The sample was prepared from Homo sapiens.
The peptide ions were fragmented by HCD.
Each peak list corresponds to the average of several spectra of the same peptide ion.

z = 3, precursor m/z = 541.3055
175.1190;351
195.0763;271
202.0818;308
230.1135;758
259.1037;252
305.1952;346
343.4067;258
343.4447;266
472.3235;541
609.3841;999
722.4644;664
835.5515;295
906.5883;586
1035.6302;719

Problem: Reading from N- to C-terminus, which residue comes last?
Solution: Arginine, R.

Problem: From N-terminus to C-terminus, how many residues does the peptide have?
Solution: It contains 15 residues.

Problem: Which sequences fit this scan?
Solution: TQNSGVEALIHAILR [very high]

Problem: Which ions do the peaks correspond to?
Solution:
m/z 175.1190: y(1)
m/z 472.3235: y(4)
m/z 609.3841: y(5)
m/z 305.1952: y(5)++
m/z 722.4644: y(6)
m/z 835.5515: y(7)
m/z 906.5883: y(8)
m/z 1035.6302: y(9)
m/z 230.1135: b(2)
m/z 202.0818: int(NS)
m/z 259.1037: int(NSG)

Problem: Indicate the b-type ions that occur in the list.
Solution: b2.

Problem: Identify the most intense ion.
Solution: The identity of the m/z 609.3841 peak is y(5): the last 5 residues (HAILR), charge 1+.

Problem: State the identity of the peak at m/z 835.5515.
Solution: m/z 835.5515 is labelled y(7), which refers to the last 7 residues (LIHAILR), charge 1+.